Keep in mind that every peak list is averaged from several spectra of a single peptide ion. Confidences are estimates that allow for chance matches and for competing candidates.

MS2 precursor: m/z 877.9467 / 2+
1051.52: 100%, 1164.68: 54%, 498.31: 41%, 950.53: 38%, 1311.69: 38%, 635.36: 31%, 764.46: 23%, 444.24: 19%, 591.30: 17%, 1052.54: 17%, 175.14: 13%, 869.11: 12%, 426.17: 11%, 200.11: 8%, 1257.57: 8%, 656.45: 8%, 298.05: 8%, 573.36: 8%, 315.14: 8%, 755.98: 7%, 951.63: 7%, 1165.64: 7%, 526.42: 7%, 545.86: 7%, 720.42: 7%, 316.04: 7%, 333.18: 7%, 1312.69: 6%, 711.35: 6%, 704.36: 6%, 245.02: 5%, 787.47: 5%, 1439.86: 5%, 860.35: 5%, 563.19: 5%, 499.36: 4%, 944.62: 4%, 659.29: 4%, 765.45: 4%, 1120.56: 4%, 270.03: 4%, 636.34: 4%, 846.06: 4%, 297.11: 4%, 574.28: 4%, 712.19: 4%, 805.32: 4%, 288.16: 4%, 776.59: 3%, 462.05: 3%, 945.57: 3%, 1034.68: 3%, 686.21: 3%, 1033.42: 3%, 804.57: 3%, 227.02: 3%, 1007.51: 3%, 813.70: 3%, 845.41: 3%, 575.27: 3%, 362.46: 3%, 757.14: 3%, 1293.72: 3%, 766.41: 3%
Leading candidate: EDAQFITWEHPLIR
Confidence: confident
Formula: C81H119N21O23
Intensity explained: 82%
Cleavages seen: 10 of 13
Protein: RNA polymerase-associated protein RapA (rapA, P60240)
Residues: 772-785
Order not fixed by the main ion series: E1-D2, P11-I13
Peaks accounted for: y1 at 175.14 | b2-H2O at 227.02 | b2 at 245.02 | b3-H2O at 298.05 | b4-H2O at 426.17 | b4 at 444.24 | y4 at 498.31 | y4 13C at 499.36 | y8(2+) at 526.42 | a5 at 563.19 | b5-H2O at 573.36 | b5 at 591.30 | y5 at 635.36 | y5 13C at 636.34 | y10(2+) at 656.45 | b6 at 704.36 | y11(2+) at 720.42 | y12(2+) at 755.98 | y6 at 764.46 | y6 13C at 765.45 | b7-H2O at 787.47 | b7 at 805.32 | parent-H2O(2+) at 869.11 | y7 at 950.53 | y7 13C at 951.63 | y8 at 1051.52 | y8 13C at 1052.54 | b9 at 1120.56 | y9 at 1164.68 | y9 13C at 1165.64 | b10 at 1257.57 | y10-H2O at 1293.72 | y10 at 1311.69 | y10 13C at 1312.69 | y11 at 1439.86

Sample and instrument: The analysed material came from Escherichia coli. Fragmentation was done with HCD. Fragments were measured at unit resolution, so match them within 0.5 m/z.